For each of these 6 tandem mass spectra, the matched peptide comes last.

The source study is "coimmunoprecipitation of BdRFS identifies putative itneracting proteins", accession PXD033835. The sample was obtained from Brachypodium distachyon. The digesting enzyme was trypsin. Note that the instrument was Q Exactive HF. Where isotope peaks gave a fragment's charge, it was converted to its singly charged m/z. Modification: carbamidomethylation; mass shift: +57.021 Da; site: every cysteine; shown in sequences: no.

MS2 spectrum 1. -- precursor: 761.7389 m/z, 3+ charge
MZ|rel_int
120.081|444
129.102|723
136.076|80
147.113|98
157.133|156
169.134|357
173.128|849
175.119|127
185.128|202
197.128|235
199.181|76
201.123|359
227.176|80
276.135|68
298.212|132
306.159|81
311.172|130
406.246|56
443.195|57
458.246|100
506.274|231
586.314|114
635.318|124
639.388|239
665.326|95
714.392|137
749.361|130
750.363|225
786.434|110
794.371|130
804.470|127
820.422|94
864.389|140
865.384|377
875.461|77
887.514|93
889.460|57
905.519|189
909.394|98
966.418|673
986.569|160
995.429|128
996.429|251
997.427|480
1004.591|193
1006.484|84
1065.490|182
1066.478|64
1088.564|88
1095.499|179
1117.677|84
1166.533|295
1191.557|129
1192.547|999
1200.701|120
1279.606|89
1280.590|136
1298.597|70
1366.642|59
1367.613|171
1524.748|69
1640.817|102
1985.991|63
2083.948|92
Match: ALLAAGHAVTVLTVGDEGSDKMK - near certain
Protein: NAD-dependent epimerase/dehydratase domain-containing protein (LOC100829026, I1H2M6)
Precursor neutral mass: 2282.195 Da
Identified fragments:
129.102	y1-H2O
966.418	y9
1166.533	y11
185.128	b2
1004.591	b11
905.519	b10
1065.490	y10
986.569	b11-H2O
157.133	a2
298.212	b3
794.371	y7
804.470	b9
1200.701	b13-H2O
909.394	y8
147.113	y1
665.326	y6
887.514	b10-H2O
1279.606	y12
1117.677	b12
1985.991	y20
406.246	y3

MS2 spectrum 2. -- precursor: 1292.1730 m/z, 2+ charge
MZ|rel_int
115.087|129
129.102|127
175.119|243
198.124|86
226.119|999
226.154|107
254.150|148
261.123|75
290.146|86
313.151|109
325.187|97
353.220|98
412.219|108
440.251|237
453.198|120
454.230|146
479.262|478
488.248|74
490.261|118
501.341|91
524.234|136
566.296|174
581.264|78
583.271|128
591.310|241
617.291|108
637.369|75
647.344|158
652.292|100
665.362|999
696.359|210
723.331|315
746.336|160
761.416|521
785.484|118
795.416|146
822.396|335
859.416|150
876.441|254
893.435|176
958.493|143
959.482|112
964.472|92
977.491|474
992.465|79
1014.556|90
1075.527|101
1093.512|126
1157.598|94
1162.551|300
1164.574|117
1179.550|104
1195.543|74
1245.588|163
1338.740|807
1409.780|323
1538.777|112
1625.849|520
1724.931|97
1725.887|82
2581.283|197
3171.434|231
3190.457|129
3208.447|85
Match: YPLNEELVSEAPNINDNAVQLIK - near certain
Protein: assimilatory sulfite reductase (ferredoxin) (LOC100821707, A0A2K2D9J6)
Precursor neutral mass: 2582.331 Da
Identified fragments:
1338.740	y12
1625.849	y15
1409.780	y13
696.359	int(PLNEEL)
1245.588	b11
746.336	b6
859.416	b7
454.230	int(PLNE)
958.493	b8
583.271	int(PLNEE)
129.102	y1-H2O
785.484	y7
617.291	b5
325.187	int(PLN)
1724.931	y16
501.341	y4
1014.556	y9
261.123	b2
488.248	b4

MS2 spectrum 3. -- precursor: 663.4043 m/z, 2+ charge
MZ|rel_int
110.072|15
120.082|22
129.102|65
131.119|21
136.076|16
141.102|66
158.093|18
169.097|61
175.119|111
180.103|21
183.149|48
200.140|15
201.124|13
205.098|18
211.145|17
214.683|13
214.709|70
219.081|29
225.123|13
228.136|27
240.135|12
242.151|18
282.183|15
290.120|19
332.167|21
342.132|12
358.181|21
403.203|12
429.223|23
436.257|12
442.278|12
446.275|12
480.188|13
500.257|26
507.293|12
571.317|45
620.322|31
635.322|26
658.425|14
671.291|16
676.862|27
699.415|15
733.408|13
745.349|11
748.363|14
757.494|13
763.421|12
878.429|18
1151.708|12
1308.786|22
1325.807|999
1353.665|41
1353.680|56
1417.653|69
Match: LNANRVVIGTLR - very likely
Protein: Small nuclear ribonucleoprotein G (LOC100831316, I1GSG1)
Precursor neutral mass: 1324.794 Da
Identified fragments:
1325.807	parent
175.119	y1
228.136	b2
158.093	y1-NH3
200.140	a2
658.425	y6
757.494	y7
1151.708	b11
446.275	y4

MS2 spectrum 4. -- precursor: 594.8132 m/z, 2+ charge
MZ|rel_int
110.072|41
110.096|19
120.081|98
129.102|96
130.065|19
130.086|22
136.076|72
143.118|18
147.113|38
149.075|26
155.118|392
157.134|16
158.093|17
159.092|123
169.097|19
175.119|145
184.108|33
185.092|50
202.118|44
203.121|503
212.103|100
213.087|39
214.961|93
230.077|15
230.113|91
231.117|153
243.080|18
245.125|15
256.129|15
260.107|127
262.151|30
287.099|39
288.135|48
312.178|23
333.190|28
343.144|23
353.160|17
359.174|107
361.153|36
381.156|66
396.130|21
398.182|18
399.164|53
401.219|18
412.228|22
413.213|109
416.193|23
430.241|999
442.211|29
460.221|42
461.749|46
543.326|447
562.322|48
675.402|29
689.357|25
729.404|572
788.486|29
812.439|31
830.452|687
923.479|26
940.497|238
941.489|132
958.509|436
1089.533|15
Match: VMQTWLPASR - near certain
Precursor neutral mass: 1187.612 Da
Identified fragments:
430.241	y4
830.452	y7
729.404	y6
203.121	a2
543.326	y5
958.509	y8
940.497	y8-H2O
231.117	b2
175.119	y1
941.489	y8-NH3
260.107	int(MQ)
159.092	Imm-W
413.213	y4-NH3
359.174	b3
212.103	int(QT-H2O)
230.113	int(QT)
288.135	int(TW)
202.118	int(QT-CO)
460.221	b4
361.153	int(MQT)
812.439	y7-H2O
262.151	y2
442.211	b4-H2O
333.190	y3
343.144	int(MQT-H2O)
416.193	int(QTW)
412.228	y4-H2O
169.097	int(PA)
401.219	int(TWL)
398.182	int(QTW-H2O)
158.093	y1-NH3
256.129	int(PAS)
245.125	y2-NH3

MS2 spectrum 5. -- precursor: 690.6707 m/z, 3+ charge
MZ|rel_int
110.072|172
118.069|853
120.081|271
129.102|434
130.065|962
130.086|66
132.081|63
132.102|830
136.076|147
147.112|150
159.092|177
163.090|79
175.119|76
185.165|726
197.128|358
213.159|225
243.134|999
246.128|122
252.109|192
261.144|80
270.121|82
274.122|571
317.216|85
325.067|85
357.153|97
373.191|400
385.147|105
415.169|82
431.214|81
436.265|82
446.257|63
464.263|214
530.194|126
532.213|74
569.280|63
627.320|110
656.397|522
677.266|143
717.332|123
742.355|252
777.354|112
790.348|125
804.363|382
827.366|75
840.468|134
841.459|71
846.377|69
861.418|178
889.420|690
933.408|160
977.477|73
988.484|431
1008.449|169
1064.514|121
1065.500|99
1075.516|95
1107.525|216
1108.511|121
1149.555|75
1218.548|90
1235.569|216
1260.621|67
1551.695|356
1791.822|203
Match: LVGGHYDFVSGKFDTWEL - near certain
Protein: Carbonic anhydrase (LOC100834303, A0A0Q3GCH7)
Precursor neutral mass: 2068.990 Da
Identified fragments:
243.134	y2-H2O
132.102	y1
185.165	a2
889.420	b8
988.484	b9
120.081	Imm-F
742.355	b7
213.159	b2
464.263	b5
1791.822	b16-H2O
252.109	int(GGH)
159.092	Imm-W
110.072	Imm-H
136.076	Imm-Y
1064.514	y9-H2O
627.320	b6
1065.500	y9-NH3
1075.516	b10
436.265	a5
415.169	int(GGHY)
261.144	y2
977.477	y8-H2O
1260.621	b12
446.257	b5-H2O

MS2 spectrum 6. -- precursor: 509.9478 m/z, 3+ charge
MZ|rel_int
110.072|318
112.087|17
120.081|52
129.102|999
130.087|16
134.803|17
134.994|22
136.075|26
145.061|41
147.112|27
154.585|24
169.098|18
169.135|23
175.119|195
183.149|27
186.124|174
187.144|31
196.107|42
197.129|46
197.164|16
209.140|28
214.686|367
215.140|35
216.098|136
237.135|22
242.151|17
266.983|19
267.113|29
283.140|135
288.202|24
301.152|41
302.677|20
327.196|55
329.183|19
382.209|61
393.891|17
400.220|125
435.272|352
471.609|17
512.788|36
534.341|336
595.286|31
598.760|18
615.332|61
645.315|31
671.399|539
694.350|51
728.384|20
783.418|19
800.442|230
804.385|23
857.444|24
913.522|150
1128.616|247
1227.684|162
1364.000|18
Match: DGKVSQLEHVFIR - near certain
Precursor neutral mass: 1526.822 Da
Identified fragments:
671.399	y5
435.272	y3
534.341	y4
110.072	Imm-H
1128.616	y9
800.442	y6
175.119	y1
186.124	int(GK)
1227.684	y10
913.522	y7
216.098	int(SQ)
283.140	b3-H2O
400.220	b4
382.209	b4-H2O
120.081	Imm-F
145.061	a2
301.152	b3
209.140	int(HV-CO)
857.444	b8
288.202	y2
237.135	int(HV)
329.183	int(SQL)
783.418	y6-NH3
242.151	int(QL)
112.087	Imm-R-NH3